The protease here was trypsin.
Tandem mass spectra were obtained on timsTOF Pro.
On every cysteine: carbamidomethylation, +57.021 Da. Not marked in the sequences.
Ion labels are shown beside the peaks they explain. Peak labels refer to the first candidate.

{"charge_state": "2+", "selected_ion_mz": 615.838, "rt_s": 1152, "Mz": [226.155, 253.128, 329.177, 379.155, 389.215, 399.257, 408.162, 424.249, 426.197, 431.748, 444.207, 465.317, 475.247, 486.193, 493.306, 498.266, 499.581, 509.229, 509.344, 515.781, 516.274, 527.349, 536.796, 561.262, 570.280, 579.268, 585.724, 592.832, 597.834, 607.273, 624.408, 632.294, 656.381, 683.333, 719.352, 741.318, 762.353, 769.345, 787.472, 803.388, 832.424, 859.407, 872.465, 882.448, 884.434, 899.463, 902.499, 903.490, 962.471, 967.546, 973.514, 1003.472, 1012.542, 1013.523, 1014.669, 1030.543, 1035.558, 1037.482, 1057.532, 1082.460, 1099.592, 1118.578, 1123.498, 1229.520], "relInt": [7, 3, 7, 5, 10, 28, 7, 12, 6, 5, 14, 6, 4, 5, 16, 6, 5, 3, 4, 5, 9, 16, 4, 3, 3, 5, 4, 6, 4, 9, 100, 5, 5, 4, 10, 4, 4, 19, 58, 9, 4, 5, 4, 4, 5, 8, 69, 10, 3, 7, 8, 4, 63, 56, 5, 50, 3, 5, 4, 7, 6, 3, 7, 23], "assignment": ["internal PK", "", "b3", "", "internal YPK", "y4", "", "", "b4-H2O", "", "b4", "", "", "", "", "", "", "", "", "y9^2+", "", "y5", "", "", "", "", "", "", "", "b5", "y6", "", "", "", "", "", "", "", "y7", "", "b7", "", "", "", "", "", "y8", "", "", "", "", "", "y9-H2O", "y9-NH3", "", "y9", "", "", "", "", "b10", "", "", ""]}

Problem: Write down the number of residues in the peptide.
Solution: Peptide length = 11 residues.

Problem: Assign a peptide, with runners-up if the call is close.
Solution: SIQDYPKPGIL (99%)

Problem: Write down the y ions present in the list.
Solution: y4, y5, y6, y7, y8 and y9.

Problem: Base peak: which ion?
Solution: For m/z 624.408, the assignment is y6: the last 6 residues (PKPGIL), charge 1+.

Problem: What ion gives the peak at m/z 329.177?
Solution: Assignment for m/z 329.177: b3, i.e. the first 3 residues (SIQ), charge 1+.

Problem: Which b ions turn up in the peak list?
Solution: b3, b4, b5, b7 and b10.